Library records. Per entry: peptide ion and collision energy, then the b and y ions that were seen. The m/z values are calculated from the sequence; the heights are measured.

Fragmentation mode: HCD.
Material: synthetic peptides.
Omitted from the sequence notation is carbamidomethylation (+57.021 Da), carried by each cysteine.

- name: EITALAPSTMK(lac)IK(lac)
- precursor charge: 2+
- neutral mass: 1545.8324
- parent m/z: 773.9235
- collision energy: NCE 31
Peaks
(948.507 999) y7
(1019.544 489) y8
(415.219 268) b4
(243.134 216) b2
(1132.628 156) y9
(344.182 156) b3
(474.757 124) y7++
(1304.713 110) y11
(1203.665 96) y10
(532.334 95) y3
(528.303 58) b5
(851.454 56) y6
(599.340 50) b6
(663.375 43) y4
(764.422 37) y5
(1015.513 11) b10
(652.860 3) y11++
(709.402 3) y12++
(602.336 1) y10++

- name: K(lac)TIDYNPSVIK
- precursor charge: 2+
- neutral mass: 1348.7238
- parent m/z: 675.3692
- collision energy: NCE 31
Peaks
(1048.567 999) y9
(302.171 853) b2
(935.483 763) y8
(543.350 733) y5
(1149.615 522) y10
(657.393 450) y6
(260.197 377) y2
(147.113 371) y1
(820.456 360) y7
(415.255 276) b3
(530.282 168) b4
(807.388 121) b6
(359.265 96) y3
(446.297 65) y4
(693.345 52) b5
(272.179 51) y5++
(468.245 38) y8++
(575.311 34) y10++
(496.240 24) b8++
(991.473 21) b8
(347.176 10) b5++
(904.441 10) b7
(452.724 8) b7++

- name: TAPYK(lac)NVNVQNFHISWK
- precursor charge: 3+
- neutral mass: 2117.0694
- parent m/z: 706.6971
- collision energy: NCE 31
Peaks
(173.092 999) b2
(420.224 841) y3
(147.113 572) y1
(931.478 569) y7
(670.367 486) y5
(1059.537 400) y8
(1059.547 400) b9
(533.308 395) y4
(333.192 375) y2
(1272.648 307) y10
(973.500 289) y15++
(817.436 282) y6
(843.442 260) y13++
(270.145 191) b3
(530.272 146) y8++
(530.277 146) b9++
(466.243 128) y7++
(1158.605 126) y9
(335.687 126) y5++
(1485.760 124) y12
(743.383 114) y12++
(579.806 107) y9++
(1371.717 101) y11
(924.973 99) y14++
(636.828 88) y10++
(686.362 59) y11++
(409.221 53) y6++
(633.324 43) b5
(747.367 36) b6
(846.436 24) b7
(433.208 22) b4
(317.166 14) b5++
(1009.018 11) y16++
(849.934 11) b14++
(423.721 10) b7++
(893.450 4) b15++
(1187.605 4) b10
(1685.876 3) y13
(960.479 2) b8

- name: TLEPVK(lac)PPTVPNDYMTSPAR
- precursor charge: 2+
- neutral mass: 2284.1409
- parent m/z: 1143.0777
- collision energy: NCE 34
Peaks
(1545.737 999) y14
(1151.515 536) y10
(175.119 448) y1
(825.392 356) y7
(215.139 241) b2
(773.372 233) y14++
(1448.684 217) y13
(740.419 171) b6
(540.303 103) b5
(344.182 89) b3
(343.209 61) y3
(441.234 56) b4
(724.846 55) y13++

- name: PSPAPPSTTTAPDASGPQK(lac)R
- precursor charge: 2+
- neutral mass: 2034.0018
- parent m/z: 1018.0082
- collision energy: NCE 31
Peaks
(841.921 999) y16++
(353.182 282) b4
(925.966 209) y18++
(1682.834 170) y16
(1585.782 121) y15
(1027.517 102) y9
(969.482 82) y19++
(815.437 78) y7
(185.092 67) b2
(175.119 58) y1
(282.145 57) b3
(450.235 53) b5
(1098.554 53) y10
(1300.649 43) y12
(657.368 42) y5
(1220.579 31) b13
(1008.500 24) b11
(1199.601 23) y11
(793.394 17) y15++
(836.415 17) b9
(877.439 12) y17++
(634.320 12) b7
(735.367 9) b8
(1401.697 8) y13
(937.463 8) b10
(1753.871 8) y17
(744.400 8) y6
(1378.649 5) b15
(600.346 5) y4
(547.287 3) b6
(375.235 3) y2
(930.464 2) y8